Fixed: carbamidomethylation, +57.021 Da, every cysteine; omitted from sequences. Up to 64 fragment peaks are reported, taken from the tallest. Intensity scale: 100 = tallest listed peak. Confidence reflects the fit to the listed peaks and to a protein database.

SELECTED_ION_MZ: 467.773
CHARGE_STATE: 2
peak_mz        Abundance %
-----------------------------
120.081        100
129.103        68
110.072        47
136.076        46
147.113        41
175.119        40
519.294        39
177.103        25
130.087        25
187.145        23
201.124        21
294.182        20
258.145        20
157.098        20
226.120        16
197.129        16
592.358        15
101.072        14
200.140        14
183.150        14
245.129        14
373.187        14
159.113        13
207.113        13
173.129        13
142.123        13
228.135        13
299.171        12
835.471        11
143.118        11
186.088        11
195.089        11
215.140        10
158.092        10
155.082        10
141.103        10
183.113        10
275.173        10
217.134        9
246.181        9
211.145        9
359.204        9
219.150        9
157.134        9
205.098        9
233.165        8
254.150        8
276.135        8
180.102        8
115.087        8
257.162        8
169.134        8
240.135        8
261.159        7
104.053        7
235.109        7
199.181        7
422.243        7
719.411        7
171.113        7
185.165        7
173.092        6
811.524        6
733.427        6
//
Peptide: LTSLPFQK via the M+1 peak
Chance of being right: 85%
Runners-up: VGSVGQLFK [10%]
More than one sequence is compatible with the scan.
Matched intensity: 39%; Bonds covered: 5 of 7; Order not fixed by the main ion series: L1-T2, S3-L4
Peak identities for the leading candidate: Imm-Q 101.07 | Imm-F 120.08 | y1-18 129.10 | y1-17 130.09 | y1 147.11 | a2 187.15 | b2-18 197.13 | b2 215.14 | y2-18 257.16 | y2-17 258.15 | y2 275.17 | int PFQ 373.19 | y3 422.24 | y4 519.29 | y6 719.41

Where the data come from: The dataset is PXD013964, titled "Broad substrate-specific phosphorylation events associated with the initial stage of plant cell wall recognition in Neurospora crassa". Material from Neurospora crassa was analysed. Conditions of this sample: strain: FGSC 2489; genotype: wild type; medium: Vogel's salts, pre-grown on 2% sucrose; treatment: cellobiose; dose: 0.5%; time: 2 minute. Digestion was done with trypsin. The measurements were made on Q Exactive.